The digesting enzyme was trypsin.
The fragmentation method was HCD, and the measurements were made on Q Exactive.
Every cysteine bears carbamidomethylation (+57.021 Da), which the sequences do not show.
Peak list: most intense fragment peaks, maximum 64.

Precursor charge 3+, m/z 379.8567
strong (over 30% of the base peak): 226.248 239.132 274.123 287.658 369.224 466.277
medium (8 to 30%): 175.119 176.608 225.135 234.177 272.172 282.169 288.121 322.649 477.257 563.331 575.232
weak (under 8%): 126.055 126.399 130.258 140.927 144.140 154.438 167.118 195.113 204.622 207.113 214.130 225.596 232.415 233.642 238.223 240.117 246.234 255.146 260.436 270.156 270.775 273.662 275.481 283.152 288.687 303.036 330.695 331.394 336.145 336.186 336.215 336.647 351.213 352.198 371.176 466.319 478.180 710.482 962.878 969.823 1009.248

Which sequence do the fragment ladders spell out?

The neutral mass is 1136.548 Da for the 3+ precursor at m/z 379.8567.

From the C-terminus, the y series, with water plus one proton (19.018) as its origin:
y1 175.119: +156.101 = R
y2 272.172: +97.053 = P
y3 369.224: +97.052 = P
y4 466.277: +97.053 = P
y5 563.331: +97.054 = P
Step from the last y ion to MH+: 574.22 = an unresolved gap

Start at 1.007 (a proton) and follow the b series from the N-terminus:
b2 214.130: +213.123 = a gap that may be G + R, or N + V (this step gives no order)
b ion 478.180: +264.050 = an unresolved gap
b ion 575.232: +97.052 = P

That gives [gap 213.123][gap 264.050]PPPPPR; these steps do not settle the rest.

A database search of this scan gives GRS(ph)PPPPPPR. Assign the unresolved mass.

- GR: calculated 213.123, observed 213.123
- S(ph)P: calculated 264.051, observed 264.050
Its calculated mass is 1136.549 Da, and the precursor gives 1136.548.

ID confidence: confident, 99%
Fragment annotation: 167.118 int. PP-CO, 175.119 y1, 195.113 int. PP, 214.130 b2, 233.642 y4^2+, 239.132 b5-H3PO4^2+, 255.146 y2-NH3, 272.172 y2, 282.169 y5^2+, 283.152 b3-H3PO4, 287.658 b6-H3PO4^2+, 288.121 b5^2+, 330.695 y6^2+, 336.186 b7-H3PO4^2+, 336.647 b6^2+, 351.213 y3-H2O, 352.198 y3-NH3, 369.224 y3, 466.277 y4, 477.257 b5-H3PO4, 478.180 b4, 563.331 y5, 575.232 b5